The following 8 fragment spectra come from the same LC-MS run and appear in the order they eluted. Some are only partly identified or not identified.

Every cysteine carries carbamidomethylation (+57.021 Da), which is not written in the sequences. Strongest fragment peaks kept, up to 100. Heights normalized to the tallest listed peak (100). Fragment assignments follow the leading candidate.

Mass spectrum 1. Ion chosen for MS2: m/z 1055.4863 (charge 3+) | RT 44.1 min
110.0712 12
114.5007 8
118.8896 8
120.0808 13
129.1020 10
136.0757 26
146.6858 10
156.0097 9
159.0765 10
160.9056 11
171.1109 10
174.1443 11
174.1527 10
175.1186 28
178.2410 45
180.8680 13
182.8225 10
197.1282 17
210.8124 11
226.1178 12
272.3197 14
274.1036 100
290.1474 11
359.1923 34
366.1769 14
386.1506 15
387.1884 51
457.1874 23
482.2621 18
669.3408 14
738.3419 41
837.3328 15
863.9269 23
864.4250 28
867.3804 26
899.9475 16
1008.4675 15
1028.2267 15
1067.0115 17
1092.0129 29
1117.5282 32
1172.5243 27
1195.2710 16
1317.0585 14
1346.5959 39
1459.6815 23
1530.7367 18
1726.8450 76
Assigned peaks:
175.12: y1+ +R
290.15: y2+ +D
738.34: y6+
867.38: y7+ +E
1117.53: y9+ +HL
1346.60: y11+ +ND
1459.68: y12+ +I
1726.85: y15+ +PVA
863.93: y15++
1092.01: y20++
159.08: b2+ +TG
274.10: b3+ +D
387.19: b4+ +I
482.26: b5-H2O+
359.19: a4+
171.11: int VA
197.13: int PV
226.12: int PAG
366.18: int DHL
386.15: int GCPA
457.19: int PAGCA
110.07: H immonium
136.08: Y immonium
864.43: y15++ isotope
Top hit: TGDIIYTGCPAGCAPVAINDHLEGYVEDR isolated at M+1, 90%
Backbone bonds with an ion: 12 of 28 | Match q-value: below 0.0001

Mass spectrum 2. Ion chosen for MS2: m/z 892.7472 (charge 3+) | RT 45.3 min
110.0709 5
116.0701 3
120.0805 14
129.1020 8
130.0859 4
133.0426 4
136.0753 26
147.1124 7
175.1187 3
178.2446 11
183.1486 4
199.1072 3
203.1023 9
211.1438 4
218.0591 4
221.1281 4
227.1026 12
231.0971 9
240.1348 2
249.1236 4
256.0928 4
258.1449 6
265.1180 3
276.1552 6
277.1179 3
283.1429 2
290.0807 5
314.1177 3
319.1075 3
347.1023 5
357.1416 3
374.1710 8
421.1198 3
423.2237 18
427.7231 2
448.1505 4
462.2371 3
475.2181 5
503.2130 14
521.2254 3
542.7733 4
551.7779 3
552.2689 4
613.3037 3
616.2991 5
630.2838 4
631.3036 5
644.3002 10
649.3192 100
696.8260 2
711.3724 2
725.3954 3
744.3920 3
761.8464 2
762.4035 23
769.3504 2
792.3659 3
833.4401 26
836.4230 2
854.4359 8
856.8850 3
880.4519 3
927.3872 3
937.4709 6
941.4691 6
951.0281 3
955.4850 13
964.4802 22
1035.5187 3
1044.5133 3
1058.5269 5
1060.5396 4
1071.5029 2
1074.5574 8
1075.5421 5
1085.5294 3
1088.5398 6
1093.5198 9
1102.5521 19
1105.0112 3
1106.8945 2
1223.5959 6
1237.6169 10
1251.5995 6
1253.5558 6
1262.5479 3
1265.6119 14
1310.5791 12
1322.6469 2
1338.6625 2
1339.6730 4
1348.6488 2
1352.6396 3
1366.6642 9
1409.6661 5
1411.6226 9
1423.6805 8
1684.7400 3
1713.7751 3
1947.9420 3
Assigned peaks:
147.11: y1+ +K
276.16: y2+ +E
423.22: y3+ +F
552.27: y4+ +E
649.32: y5+ +P
762.40: y6+ +L
833.44: y7+ +A
964.48: y8+ +M
1093.52: y9+ +E
1253.56: y10+ +C
1310.58: y11+ +G
1411.62: y12+ +T
231.10: b2+ +TE
644.30: b5+ +E(me)NR
854.44: b7+ +PL
427.72: b7++
955.49: b8+ +T
1102.55: b9+ +F
551.78: b9++
1265.61: b10+ +Y
1366.66: b11+ +T
1423.68: b12+ +G
792.37: b13++ +C
856.89: b14++ +E
129.10: y1-H2O+
130.09: y1-NH3+
258.14: y2-H2O+
631.30: y5-H2O+
744.39: y6-H2O+
836.42: b7-H2O+
937.47: b8-H2O+
1085.53: b9-NH3+
542.77: b9-H2O++
1348.65: b11-H2O+
203.10: a2+
1074.56: a9+
1237.62: a10+
1338.66: a11+
183.15: int PL-CO
199.11: int PE-CO
211.14: int PL
218.06: int GC
221.13: int TF-CO
227.10: int PE
249.12: int TF
265.12: int YT
277.12: int EF
290.08: int CE
319.11: int TGC
347.10: int GCE
374.17: int PEF
421.12: int CEM
448.15: int TGCE
503.21: int PEFE
120.08: F immonium
133.04: C(cam) immonium
136.08: Y immonium
1339.67: a11+ isotope
Top hit: TEE(me)NRPLTFYTGCEMALPEFEK, 65%; TE(me)ENRPLTFYTGCEMALPEFEK, 15%

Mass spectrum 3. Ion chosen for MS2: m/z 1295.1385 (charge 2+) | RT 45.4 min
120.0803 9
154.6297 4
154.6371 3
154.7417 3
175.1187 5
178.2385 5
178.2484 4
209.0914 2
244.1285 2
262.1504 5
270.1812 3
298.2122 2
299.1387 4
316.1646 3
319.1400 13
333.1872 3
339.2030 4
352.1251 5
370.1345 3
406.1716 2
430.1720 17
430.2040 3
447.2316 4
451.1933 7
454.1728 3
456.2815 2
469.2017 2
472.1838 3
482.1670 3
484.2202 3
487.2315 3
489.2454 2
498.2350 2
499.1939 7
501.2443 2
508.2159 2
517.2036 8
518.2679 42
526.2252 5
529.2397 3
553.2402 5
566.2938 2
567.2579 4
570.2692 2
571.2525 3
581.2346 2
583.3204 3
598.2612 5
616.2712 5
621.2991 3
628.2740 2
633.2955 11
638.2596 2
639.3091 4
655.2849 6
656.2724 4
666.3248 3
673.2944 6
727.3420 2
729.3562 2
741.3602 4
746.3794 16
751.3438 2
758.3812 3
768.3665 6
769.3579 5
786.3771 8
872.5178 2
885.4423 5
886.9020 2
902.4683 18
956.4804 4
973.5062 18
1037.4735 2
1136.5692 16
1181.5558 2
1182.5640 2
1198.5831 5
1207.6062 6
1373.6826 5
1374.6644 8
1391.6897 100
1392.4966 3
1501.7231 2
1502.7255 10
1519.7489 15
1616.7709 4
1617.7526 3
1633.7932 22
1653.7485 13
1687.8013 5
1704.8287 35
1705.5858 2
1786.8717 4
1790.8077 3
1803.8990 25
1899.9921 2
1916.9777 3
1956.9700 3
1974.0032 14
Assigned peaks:
175.12: y1+ +R
262.15: y2+ +S
333.19: y3+ +A
447.23: y4+ +N
518.27: y5+ +A
633.30: y6+ +D
746.38: y7+ +L
902.47: y9+ +GV
973.51: y10+ +A
1136.57: y11+ +Y
1207.61: y12+ +A
1391.69: y14+ +PS
1519.75: y15+ +Q
1633.79: y16+ +N
1704.83: y17+ +A
1803.90: y18+ +V
1916.98: y19+ +I
1974.00: y20+ +G
319.14: b3+ +FNG
430.17: b4+ +Q(-nh3)
517.20: b5+ +S
616.27: b6+ +V
673.29: b7+ +G
786.38: b8+ +I
885.44: b9+ +V
956.48: b10+ +A
1198.58: b12+ +NQ
1616.77: b16+
1687.80: b17+ +A
1956.97: b20+ +GVL
316.16: y3-NH3+
430.20: y4-NH3+
501.24: y5-NH3+
729.36: y7-NH3+
639.31: y13-NH3++
1373.68: y14-H2O+
1374.66: y14-NH3+
1502.73: y15-NH3+
1786.87: y18-NH3+
499.19: b5-H2O+
598.26: b6-H2O+
655.28: b7-H2O+
656.27: b7-NH3+
768.37: b8-H2O+
769.36: b8-NH3+
1181.56: b12-NH3+
758.38: a8+
244.13: int SVG
270.18: int VGI
370.13: int NGQ(-nh3)S
120.08: F immonium
1182.56: b12-NH3+ isotope
Top hit: FNGQ(-nh3)SVGIVANQPSAYAGVLDANASR, 60%; FN(-nh3)GQSVGIVANQPSAYAGVLDANASR, 10%

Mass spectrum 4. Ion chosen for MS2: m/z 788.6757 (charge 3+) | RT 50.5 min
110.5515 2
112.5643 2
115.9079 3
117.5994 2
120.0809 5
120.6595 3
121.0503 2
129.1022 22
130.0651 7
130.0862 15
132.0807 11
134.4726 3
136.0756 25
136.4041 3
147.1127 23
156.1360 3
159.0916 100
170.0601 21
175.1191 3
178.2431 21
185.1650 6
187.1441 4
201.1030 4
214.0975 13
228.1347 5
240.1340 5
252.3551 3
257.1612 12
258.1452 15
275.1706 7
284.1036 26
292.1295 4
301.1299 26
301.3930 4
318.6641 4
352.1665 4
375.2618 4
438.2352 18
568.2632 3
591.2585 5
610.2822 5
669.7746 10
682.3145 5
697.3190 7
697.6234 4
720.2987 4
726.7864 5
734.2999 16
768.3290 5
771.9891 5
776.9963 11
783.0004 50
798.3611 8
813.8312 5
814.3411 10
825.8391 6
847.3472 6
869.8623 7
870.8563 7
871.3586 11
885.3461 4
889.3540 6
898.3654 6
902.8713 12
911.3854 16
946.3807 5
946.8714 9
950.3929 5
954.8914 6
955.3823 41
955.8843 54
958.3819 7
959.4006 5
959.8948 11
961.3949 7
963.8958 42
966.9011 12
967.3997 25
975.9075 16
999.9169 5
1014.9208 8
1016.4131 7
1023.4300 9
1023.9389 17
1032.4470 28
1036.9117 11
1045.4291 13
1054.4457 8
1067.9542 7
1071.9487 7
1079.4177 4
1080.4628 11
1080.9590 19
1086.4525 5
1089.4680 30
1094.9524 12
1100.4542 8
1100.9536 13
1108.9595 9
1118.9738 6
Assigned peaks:
147.11: y1+ +K
275.17: y2+ +Q
438.24: y3+ +Y
610.28: y5+ +GD
697.32: y6+ +S
798.36: y7+ +T
911.39: y15++
975.91: y16++ +E
1032.45: y17++ +L
1089.47: y18++ +N
301.13: b2+ +WN
129.10: y1-H2O+
130.09: y1-NH3+
257.16: y2-H2O+
258.15: y2-NH3+
902.87: y15-NH3++
966.90: y16-H2O++
967.40: y16-NH3++
1023.94: y17-NH3++
1080.46: y18-H2O++
1080.96: y18-NH3++
284.10: b2-NH3+
768.33: b6-NH3+
783.00: prec-NH3+++
228.13: int NL
292.13: int YQ
136.08: Y immonium
159.09: W immonium
Top hit: WNLENQSWIEEVTSGDYQK with a calcium ion in place of two protons (+37.947 Da); the site is not settled, 90%

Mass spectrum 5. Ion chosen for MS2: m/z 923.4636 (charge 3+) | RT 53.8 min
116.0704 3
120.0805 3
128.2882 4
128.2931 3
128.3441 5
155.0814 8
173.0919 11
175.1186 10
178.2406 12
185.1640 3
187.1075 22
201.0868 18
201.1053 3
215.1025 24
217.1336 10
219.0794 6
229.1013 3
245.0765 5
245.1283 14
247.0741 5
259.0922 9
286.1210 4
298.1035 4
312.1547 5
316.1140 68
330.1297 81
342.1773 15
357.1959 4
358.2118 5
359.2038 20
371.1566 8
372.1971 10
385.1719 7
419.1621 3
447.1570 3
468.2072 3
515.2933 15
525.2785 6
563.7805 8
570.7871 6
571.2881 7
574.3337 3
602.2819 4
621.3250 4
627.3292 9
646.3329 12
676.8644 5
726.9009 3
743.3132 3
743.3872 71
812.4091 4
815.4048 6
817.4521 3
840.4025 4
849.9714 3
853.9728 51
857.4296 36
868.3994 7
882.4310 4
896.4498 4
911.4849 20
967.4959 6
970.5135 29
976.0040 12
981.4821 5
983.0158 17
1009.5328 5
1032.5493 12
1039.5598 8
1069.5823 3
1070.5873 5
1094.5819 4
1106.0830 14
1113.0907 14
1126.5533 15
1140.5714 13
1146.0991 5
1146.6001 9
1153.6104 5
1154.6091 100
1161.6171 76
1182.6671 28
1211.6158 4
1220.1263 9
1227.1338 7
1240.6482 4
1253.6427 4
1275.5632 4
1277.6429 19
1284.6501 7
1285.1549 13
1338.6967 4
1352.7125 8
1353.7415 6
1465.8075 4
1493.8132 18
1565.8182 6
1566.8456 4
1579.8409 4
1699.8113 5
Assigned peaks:
175.12: y1+ +R
359.20: y3+ +PS
515.29: y5+ +GV
646.33: y6+ +M
743.39: y7+ +P
372.20: y7++
857.43: y8+ +N
970.51: y9+ +L
1069.58: y10+ +V
1182.67: y11+ +L
1493.81: y14+ +PVD
853.97: y16++ +GR
911.48: y17++ +D
983.02: y18++ +E(me)
1039.56: y19++ +L
1113.09: y20++ +F
1161.62: y21++ +P
1227.13: y22++ +M
1284.65: y23++ +D
201.09: b2+ +AE
316.11: b3+ +D
447.16: b4+ +M
1275.56: b11+
1699.81: b15+
342.18: y3-NH3+
840.40: y8-NH3+
298.10: b3-H2O+
173.09: a2+
419.16: a4+
187.11: int VD-CO
201.11: int MP-CO
215.10: int VD
217.13: int PF-CO
219.08: int DM-CO
229.10: int MP
245.08: int ED
245.13: int PF
247.07: int DM
259.09: int E(me)D
286.12: int PMG
312.15: int PVD
358.21: int PFL
120.08: F immonium
1285.15: y23++ isotope
Top hit: AEDMPFLE(me)DGRPVDLVLNPMGVPSR, 80%

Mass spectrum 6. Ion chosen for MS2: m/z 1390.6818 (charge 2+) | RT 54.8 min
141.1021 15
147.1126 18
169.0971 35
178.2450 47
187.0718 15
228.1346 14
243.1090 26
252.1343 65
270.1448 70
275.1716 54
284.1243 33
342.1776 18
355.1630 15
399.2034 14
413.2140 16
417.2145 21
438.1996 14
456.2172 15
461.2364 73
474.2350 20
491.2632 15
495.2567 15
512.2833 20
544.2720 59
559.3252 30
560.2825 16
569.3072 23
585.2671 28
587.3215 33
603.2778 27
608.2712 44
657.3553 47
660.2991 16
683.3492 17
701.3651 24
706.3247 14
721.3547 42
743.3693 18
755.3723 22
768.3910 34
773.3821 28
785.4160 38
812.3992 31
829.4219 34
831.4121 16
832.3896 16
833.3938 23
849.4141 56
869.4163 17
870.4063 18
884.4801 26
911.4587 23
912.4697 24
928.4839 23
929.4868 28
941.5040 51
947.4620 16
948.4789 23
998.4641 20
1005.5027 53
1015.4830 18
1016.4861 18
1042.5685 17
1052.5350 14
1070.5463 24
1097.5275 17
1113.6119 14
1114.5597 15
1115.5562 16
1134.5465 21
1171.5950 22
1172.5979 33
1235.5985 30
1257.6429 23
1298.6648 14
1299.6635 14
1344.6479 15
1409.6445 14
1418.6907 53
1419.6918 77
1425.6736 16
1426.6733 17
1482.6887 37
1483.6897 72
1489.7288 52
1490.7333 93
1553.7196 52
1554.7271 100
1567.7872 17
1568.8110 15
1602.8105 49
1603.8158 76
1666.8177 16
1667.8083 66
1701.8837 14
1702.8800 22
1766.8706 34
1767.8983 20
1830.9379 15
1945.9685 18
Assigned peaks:
147.11: y1+ +K
275.17: y3+ +GA
461.24: y5+ +GE
608.27: y6+ +M(ox)
721.35: y7+ +L
849.41: y8+ +Q
948.48: y9+ +V
1005.50: y10+ +G
1134.55: y11+ +E
1235.60: y12+ +T
1425.67: y13+ +W(kyn)
1482.69: y14+ +G
1553.72: y15+ +A
1666.82: y16+ +I
947.46: y18++ +QV
187.07: b2+ +GE
284.12: b3+ +P
355.16: b4+ +A
603.28: b6+ +TF
660.30: b7+ +G
773.38: b8+ +L
1015.48: b10+ +NQ
1114.56: b11+ +V
1298.66: b13+ +IA
544.27: y6-CH4SO+
657.36: y7-CH4SO+
785.42: y8-CH4SO+
831.41: y8-H2O+
832.39: y8-NH3+
884.48: y9-CH4SO+
941.50: y10-CH4SO+
1070.55: y11-CH4SO+
1171.60: y12-CH4SO+
1418.69: y14-CH4SO+
1489.73: y15-CH4SO+
1602.81: y16-CH4SO+
1701.88: y17-CH4SO+
1052.54: y20-NH3++
438.20: b5-H2O+
585.27: b6-H2O+
755.37: b8-H2O+
869.42: b9-H2O+
870.41: b9-NH3+
998.46: b10-NH3+
1097.53: b11-NH3+
252.13: int PAT-H2O
270.14: int PAT
342.18: int NQV
413.21: int GLNQ
417.21: int PATF
474.24: int PATFG
587.32: int PATFGL
1016.49: b10+ isotope
1115.56: b11+ isotope
1299.66: b13+ isotope
1419.69: y14-CH4SO+ isotope
1426.67: y13+ isotope
1490.73: y15-CH4SO+ isotope
1603.82: y16-CH4SO+ isotope
1702.88: y17-CH4SO+ isotope
Top hit: GEPATFGLNQVIAGW(kyn)TEGVQLM(ox)GEGAK, 90%
Backbone bonds with an ion: 22 of 26 | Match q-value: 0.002

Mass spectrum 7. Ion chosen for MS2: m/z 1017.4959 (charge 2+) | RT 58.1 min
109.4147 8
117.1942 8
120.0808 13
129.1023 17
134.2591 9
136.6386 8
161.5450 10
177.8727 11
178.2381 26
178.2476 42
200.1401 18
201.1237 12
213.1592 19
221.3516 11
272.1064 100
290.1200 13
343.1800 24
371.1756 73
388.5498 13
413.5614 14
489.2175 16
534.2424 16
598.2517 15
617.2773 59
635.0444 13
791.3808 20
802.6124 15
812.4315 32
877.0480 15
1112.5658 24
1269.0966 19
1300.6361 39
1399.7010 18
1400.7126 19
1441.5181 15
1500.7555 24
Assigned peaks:
812.43: y7+
1112.57: y10+ +ATQ
1300.64: y12+ +GM
1399.70: y13+ +V
1500.76: y14+ +T
272.11: b2+ +(+26)-MN
371.18: b3+ +V
534.24: b4+ +Y
791.38: b7+ +TVG
129.10: y1-H2O+
617.28: b5-H2O+
343.18: a3+
201.12: int TV
120.08: F immonium
1400.71: y13+ isotope
Top hit: (+26)-MNVYTVGMATQGFANYLK, 40%

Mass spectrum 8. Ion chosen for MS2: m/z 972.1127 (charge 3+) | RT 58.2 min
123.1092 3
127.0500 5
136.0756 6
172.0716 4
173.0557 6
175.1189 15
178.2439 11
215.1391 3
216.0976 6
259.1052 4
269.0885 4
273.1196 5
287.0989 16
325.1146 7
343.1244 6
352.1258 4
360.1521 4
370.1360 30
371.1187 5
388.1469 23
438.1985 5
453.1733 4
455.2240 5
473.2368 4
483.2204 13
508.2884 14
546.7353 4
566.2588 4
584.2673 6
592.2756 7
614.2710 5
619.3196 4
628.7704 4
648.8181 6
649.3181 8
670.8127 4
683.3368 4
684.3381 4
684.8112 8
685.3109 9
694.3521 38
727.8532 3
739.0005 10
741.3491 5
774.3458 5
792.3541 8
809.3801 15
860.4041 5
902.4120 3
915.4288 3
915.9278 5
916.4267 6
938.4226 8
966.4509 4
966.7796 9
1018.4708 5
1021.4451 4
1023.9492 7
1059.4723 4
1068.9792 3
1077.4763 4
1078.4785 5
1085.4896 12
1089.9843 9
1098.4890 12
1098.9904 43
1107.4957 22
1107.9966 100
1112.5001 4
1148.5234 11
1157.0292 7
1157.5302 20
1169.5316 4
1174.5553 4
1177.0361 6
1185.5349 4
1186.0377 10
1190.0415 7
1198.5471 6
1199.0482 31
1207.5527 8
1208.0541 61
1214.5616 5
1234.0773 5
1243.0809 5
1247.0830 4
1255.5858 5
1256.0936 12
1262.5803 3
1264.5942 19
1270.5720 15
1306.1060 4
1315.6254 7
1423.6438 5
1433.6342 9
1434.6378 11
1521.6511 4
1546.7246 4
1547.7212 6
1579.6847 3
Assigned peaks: none
Top hit: no reliable match

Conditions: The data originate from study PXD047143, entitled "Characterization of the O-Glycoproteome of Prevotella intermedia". Origin (species): Prevotella intermedia ATCC 25611 = DSM 20706. The sample: strain: ATCC 25611. The proteins were cleaved with trypsin. Mass spectrometer: Orbitrap Fusion Lumos. Fragmentation method: HCD.